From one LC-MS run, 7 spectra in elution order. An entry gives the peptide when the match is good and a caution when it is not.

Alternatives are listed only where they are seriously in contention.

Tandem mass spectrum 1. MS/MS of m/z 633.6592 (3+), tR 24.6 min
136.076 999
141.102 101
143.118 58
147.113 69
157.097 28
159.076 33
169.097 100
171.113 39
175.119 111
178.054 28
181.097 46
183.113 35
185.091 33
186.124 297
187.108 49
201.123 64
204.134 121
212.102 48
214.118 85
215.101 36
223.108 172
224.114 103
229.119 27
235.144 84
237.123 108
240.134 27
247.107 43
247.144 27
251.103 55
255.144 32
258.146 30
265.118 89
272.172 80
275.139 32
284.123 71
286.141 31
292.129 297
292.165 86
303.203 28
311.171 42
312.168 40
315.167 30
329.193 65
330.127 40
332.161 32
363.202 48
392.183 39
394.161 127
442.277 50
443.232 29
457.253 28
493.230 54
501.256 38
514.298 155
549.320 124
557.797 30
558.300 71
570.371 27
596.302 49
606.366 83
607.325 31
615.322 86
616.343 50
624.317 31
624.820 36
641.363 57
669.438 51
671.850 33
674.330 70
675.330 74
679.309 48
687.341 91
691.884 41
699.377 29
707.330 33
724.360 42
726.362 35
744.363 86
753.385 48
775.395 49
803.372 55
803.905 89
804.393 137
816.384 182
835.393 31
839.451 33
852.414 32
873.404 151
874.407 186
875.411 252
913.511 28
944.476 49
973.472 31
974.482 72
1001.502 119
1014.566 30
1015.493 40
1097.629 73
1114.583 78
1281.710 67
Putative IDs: no peptide assigned

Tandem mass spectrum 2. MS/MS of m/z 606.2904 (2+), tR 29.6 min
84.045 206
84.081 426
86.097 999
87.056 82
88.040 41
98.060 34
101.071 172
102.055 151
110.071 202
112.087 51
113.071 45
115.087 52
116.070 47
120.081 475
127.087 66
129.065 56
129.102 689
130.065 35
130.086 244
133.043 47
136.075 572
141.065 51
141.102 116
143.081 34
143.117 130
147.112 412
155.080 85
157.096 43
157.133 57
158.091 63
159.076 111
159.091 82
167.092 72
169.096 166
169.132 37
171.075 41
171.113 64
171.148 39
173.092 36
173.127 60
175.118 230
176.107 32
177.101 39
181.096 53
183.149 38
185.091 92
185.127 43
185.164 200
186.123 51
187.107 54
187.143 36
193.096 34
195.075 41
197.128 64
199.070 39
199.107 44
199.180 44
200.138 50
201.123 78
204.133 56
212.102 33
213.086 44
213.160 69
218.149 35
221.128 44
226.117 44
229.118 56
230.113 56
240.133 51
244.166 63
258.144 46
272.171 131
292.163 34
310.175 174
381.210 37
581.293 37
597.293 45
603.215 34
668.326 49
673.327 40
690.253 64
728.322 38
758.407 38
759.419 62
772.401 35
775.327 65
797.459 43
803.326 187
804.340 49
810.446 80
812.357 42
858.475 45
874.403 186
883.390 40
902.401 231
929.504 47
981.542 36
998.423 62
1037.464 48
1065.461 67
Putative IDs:
* VLDAC(cam)AAEYAK via the M+1 peak [70%]
Fragment matches: Imm-L/I (86.10); y1-18 (129.10); Imm-Y (136.08); Imm-K-17 (84.08); y1 (147.11); y1-17 (130.09); Imm-E-18 (84.05); a2 (185.16); b3-18 (310.18); Imm-E (102.06); y2-17 (201.12); b2 (213.16); y9 (998.42); y2-18 (200.14); Imm-C(cam) (133.04); y7 (812.36); Imm-D (88.04); y8 (883.39); y5 (581.29); y3 (381.21); y2 (218.15)

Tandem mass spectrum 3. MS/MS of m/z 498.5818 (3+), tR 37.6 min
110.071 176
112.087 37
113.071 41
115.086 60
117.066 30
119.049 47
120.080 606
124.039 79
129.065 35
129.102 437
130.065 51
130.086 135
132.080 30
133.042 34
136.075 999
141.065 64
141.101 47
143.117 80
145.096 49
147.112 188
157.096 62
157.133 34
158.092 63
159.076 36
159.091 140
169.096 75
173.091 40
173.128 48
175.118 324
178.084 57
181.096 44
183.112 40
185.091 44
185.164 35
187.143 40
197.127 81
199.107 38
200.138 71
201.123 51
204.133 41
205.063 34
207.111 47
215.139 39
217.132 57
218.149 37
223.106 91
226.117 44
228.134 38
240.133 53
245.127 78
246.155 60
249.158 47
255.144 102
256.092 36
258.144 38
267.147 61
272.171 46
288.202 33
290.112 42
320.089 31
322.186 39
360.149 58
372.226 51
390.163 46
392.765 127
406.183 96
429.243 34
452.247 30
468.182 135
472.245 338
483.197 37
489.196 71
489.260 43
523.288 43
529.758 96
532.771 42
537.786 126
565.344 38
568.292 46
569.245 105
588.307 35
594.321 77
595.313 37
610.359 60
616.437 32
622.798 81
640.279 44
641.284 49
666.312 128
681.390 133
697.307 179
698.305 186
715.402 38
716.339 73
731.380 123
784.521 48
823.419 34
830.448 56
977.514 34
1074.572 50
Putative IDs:
* VGM(ox)DPFVHAASFAK via the M+1 peak [99%]
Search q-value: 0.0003; Order not fixed by the main ion series: V1-G2, M3-D4
Fragment matches: Imm-F (120.08); a2 (129.10); y1 (147.11); Imm-H (110.07); y1-17 (130.09); y10^2+ (537.79); y7 (731.38); y6 (594.32); y2-18 (200.14); b2 (157.10); y8 (830.45); b3-64 (240.13); y2-17 (201.12); y10 (1074.57); y5 (523.29); y9^2+ (489.26); y3^2+ (183.11); y2 (218.15); y9 (977.51); GM(ox)D internal (320.09); y4 (452.25)

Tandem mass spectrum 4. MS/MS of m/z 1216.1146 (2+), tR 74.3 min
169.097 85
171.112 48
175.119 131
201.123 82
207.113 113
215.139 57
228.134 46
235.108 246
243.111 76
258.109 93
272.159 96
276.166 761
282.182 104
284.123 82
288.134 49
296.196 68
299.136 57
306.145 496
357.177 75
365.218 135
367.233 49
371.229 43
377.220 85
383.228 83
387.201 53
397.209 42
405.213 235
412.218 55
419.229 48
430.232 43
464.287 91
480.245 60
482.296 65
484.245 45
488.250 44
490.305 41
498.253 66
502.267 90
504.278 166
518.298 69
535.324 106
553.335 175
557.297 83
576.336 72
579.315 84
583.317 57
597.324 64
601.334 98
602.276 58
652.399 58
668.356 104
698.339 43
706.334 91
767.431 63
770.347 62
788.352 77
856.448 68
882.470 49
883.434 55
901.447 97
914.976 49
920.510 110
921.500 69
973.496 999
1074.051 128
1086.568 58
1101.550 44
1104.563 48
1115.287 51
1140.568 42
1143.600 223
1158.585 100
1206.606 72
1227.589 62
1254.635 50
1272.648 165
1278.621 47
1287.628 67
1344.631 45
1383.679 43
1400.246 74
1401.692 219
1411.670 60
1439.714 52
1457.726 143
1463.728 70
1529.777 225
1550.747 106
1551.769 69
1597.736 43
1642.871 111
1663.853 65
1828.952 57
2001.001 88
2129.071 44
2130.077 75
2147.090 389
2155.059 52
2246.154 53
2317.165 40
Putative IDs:
* AASSLGDWLKEEGIPGLSDIDTR via the M+1 peak [99%]
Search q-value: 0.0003; Order not fixed by the main ion series: A1-L5, G6-D7, P15-L17, S18-D19, I20-D21
Fragment matches: y9 (973.50); y2 (276.17); y14 (1529.78); y11 (1143.60); y13 (1401.69); y4 (504.28); y12 (1272.65); b14 (1457.73); y1 (175.12); y15 (1642.87); b11 (1158.59); b9 (901.45); y6 (706.33); y18 (2001.00); SL internal (201.12); b8 (788.35); p-18^2+ (1206.61); b12 (1287.63); b8-18 (770.35); y10 (1086.57); b7 (602.28); b4-18 (299.14); y16 (1828.95); b5-18 (412.22); b9-18 (883.43); b14-18 (1439.71); b21 (2155.06); y12-18 (1254.64); y16^2+ (914.98); LG internal (171.11); b13 (1344.63); b5 (430.23); y13-18 (1383.68); LKE internal (371.23); b11-18 (1140.57); EGIP internal (397.21)

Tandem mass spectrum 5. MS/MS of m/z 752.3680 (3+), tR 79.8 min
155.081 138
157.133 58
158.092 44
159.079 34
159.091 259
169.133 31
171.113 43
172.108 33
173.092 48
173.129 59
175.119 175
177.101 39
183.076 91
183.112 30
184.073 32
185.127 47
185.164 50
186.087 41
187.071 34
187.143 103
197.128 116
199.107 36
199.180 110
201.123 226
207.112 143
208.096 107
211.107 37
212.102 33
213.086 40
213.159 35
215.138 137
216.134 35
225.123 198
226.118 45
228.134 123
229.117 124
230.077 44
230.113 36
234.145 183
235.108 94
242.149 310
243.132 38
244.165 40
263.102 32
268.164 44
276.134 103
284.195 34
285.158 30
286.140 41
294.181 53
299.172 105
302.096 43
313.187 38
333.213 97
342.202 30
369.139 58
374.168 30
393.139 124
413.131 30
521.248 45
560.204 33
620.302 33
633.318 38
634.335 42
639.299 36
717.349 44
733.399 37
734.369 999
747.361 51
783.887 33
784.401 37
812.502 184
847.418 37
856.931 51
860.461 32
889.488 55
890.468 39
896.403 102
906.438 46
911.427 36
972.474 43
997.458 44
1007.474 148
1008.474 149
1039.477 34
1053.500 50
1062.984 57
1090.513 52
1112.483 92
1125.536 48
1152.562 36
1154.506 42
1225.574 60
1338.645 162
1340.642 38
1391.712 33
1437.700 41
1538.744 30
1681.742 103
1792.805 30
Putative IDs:
* IQADDFQVLLDDINNADVSK with a sodium ion in place of a proton (+21.982 Da) (unlocalised) [90%]
Fragment matches: b2 (242.15); b2-17 (225.12); y2 (234.15); y12 (1338.65); y18^2+ (1007.47); y3 (333.21); y10 (1112.48); y11 (1225.57); y19-17^2+ (1062.98); y15^2+ (856.93); y7 (747.36); y9 (997.46); ADD internal (302.10); y13 (1437.70); ADV internal (286.14); b3 (313.19); y6 (633.32); y2-18 (216.13); y8 (860.46); LLD internal (342.20)

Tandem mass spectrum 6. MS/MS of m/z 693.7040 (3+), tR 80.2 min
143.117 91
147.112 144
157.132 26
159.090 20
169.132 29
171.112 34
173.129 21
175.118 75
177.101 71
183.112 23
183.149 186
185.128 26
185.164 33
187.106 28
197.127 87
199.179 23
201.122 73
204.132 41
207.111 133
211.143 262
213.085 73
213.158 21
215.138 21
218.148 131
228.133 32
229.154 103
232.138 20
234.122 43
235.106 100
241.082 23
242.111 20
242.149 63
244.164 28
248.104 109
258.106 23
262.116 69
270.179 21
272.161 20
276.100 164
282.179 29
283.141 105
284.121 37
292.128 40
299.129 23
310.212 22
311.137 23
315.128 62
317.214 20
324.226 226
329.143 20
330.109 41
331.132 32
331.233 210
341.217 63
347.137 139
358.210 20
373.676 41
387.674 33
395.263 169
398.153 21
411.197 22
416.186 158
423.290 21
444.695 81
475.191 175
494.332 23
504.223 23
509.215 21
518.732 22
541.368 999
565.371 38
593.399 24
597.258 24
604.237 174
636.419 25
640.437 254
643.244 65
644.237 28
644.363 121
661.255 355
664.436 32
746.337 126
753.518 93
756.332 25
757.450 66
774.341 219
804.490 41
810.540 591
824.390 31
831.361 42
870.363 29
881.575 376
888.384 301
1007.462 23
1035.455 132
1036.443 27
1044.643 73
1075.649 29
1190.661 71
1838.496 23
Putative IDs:
* (cam)-M(ox)AAQEGIGGFYAGLVPILAK [70%]
Fragment matches: y5 (541.37); y8 (810.54); y9 (881.58); b6 (661.26); b9 (888.38); PI internal (211.14); y6 (640.44); PIL internal (324.23); b7 (774.34); y3 (331.23); PI-28 internal (183.15); b4 (475.19); b5 (604.24); PILA internal (395.26); b2 (276.10); y1 (147.11); b3 (347.14); YA-28 internal (207.11); b10 (1035.46); y2 (218.15); a2 (248.10); FY-28 internal (283.14); YA internal (235.11); y7 (753.52); GI-28 internal (143.12); VP internal (197.13); y10 (1044.64); y2-17 (201.12); GGF internal (262.12); b6-18 (643.24); AGL internal (242.15); AGLV internal (341.22); QEG internal (315.13); b8 (831.36); YAG internal (292.13); GI internal (171.11); LV-28 internal (185.16); GIG internal (228.13); b9-64 (824.39); b9-18 (870.36); VP-28 internal (169.13); b6-17 (644.24); LA-28 internal (157.13); LA internal (185.13); b7-18 (756.33); b6-64 (597.26); FY internal (311.14); a10 (1007.46); QE internal (258.11); LVP internal (310.21); b4-64 (411.20); LV internal (213.16); GLV internal (270.18); AQE internal (329.14)

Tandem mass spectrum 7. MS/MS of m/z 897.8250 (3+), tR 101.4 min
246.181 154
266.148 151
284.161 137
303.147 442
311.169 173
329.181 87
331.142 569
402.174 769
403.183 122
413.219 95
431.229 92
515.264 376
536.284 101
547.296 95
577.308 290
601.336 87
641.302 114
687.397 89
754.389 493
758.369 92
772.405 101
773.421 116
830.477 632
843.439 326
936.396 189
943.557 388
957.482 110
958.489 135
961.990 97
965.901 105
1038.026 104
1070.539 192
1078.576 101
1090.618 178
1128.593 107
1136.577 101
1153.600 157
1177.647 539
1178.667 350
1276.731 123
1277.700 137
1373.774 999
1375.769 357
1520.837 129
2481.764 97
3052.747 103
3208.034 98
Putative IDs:
* (cam)-C(cam)LAIGSLANLTFPVSFLGSNLNVVK [75%]
Fragment matches: y13 (1373.77); b3 (402.17); y8 (830.48); b2 (331.14); y11 (1177.65); b7-18 (754.39); a2 (303.15); y9 (943.56); b4 (515.26); b8 (843.44); y10 (1090.62); NLT-18 internal (311.17); b11-18 (1153.60); y2 (246.18); PVS-18 internal (266.15); PVS internal (284.16); y14 (1520.84); y12 (1276.73); b6-18 (641.30); b9 (957.48); b7 (772.41); FPVS internal (431.23); y13^2+ (687.40); PVSFLG internal (601.34); NLT internal (329.18)

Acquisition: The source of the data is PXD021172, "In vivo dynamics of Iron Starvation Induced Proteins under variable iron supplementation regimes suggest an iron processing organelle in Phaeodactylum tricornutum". The sample comes from Phaeodactylum tricornutum. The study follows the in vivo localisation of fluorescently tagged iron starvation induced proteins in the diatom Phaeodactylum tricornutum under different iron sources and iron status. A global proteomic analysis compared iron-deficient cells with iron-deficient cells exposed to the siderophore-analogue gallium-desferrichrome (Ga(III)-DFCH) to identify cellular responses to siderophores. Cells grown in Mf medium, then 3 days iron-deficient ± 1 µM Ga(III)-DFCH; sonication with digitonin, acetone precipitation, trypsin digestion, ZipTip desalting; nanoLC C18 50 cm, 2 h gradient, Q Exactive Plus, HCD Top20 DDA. Experimental condition: material: cells. The proteins had been digested by trypsin. MS/MS acquired on Q Exactive Plus.